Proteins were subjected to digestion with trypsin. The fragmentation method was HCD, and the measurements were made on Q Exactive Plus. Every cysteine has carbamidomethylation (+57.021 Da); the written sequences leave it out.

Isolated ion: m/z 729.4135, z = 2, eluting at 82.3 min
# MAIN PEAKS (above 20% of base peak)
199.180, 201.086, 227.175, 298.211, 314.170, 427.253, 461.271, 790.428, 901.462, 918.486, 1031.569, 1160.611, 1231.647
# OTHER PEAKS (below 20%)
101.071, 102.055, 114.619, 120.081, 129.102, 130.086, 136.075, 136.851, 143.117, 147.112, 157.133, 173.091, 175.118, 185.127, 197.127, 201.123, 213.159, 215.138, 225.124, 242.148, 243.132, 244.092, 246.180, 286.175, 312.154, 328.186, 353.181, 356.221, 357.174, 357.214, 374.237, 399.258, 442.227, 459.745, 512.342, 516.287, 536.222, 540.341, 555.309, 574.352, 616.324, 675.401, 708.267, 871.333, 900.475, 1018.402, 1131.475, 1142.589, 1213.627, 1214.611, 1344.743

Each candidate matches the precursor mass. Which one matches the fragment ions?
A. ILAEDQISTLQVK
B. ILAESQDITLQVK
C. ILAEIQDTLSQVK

It is C, ILAEIQDTLSQVK.

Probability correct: 99%
Peak assignments:
147.112 → y1
246.180 → y2
374.237 → y3
461.271 → y4
574.352 → y5
675.401 → y6
790.428 → y7
918.486 → y8
459.745 → y8^2
1031.569 → y9
516.287 → y9^2
1160.611 → y10
1231.647 → y11
616.324 → y11^2
1344.743 → y12
227.175 → b2
298.211 → b3
427.253 → b4
540.341 → b5
129.102 → y1-H2O
130.086 → y1-NH3
357.214 → y3-NH3
900.475 → y8-H2O
901.462 → y8-NH3
1213.627 → y11-H2O
1214.611 → y11-NH3
199.180 → a2
399.258 → a4
512.342 → a5
157.133 → int LA-CO
173.091 → int AE-CO
185.127 → int LA
197.127 → int TL-H2O
201.086 → int AE
201.123 → int LS
215.138 → int TL
225.124 → int EI-H2O
242.148 → int IQ
243.132 → int EI
244.092 → int QD
314.170 → int LAE
357.174 → int IQD
442.227 → int AEIQ
101.071 → immonium Q
102.055 → immonium E